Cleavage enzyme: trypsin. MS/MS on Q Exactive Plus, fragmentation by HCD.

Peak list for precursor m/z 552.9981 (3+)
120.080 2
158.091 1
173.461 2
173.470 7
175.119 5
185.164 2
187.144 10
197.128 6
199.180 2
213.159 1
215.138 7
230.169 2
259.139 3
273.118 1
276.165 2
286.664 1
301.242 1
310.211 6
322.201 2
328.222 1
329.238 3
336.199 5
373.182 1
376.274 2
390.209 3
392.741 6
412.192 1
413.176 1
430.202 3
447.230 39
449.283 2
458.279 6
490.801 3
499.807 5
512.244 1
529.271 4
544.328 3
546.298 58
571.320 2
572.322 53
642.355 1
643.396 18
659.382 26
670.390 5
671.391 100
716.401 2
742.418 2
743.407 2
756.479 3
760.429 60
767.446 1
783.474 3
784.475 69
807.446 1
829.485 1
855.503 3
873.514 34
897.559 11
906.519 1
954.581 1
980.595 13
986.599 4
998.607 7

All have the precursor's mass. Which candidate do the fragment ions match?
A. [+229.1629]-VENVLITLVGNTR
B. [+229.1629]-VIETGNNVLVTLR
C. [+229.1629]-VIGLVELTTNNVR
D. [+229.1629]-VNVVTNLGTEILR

Best fit: A
Compare the matched b and y ions: 16 for A, 2 for B, 2 for C and 2 for D.

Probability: 99%
Ion assignments: y1 +R (175.12); y2 +T (276.17); y3 +N (390.21); y4 +G (447.23); y5 +V (546.30); y6 +L (659.38); y7 +T (760.43); y8 +I (873.51); y9 +L (986.60); b1 +[+229.1629]-V (329.24); b2 +E (458.28); b3 +N (572.32); b4 +V (671.39); b5 +L (784.48); b6 +I (897.56); b7 +T (998.61); y1-NH3 (158.09); y2-NH3 (259.14); y3-NH3 (373.18); y4-NH3 (430.20); y5-NH3 (529.27); y6-NH3 (642.36); y7-H2O (742.42); y7-NH3 (743.41); y8-H2O (855.50); b5-NH3 (767.45); b7-H2O (980.60); a1 (301.24); a3 (544.33); a4 (643.40); a5 (756.48); int(VL-CO) (185.16); int(IT-CO) (187.14); int(IT-H2O) (197.13); int(VL) (213.16); int(IT) (215.14); int(GNT) (273.12); int(LIT-H2O) (310.21); int(LIT) (328.22); intact tag (230.17)